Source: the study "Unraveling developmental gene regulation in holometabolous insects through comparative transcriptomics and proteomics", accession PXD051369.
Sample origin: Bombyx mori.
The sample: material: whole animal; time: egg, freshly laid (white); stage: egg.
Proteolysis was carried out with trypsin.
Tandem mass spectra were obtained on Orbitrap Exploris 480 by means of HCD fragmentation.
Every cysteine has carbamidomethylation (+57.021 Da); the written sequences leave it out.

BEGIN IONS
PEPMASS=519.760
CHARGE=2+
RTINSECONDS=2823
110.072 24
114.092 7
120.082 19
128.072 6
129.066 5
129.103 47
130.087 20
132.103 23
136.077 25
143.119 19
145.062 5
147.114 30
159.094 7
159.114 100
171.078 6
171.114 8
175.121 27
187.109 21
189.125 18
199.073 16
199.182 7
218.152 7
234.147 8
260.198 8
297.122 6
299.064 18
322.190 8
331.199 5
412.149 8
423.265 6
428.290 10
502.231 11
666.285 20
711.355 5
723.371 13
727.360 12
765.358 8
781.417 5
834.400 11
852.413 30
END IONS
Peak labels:
147.114 → y1
260.198 → y2
423.265 → y3
723.371 → y6
852.413 → y7
187.109 → b2
129.103 → y1-H2O
130.087 → y1-NH3
834.400 → y7-H2O
159.114 → a2
136.077 → imm Y
Sequence: SVEGQDYLK (almost certain)
Elemental formula: C45H71N11O17; Calculated mass: 1037.5029 Da; Matched intensity: 49%; Bond coverage: 5 of 8; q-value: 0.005; Protein: RNA-splicing ligase RtcB homolog (101739631, A0A8R2AGW5); Location: 301-309; Taxon: Bombyx mori; Stretches of unproven order: S1-V2, G4-D6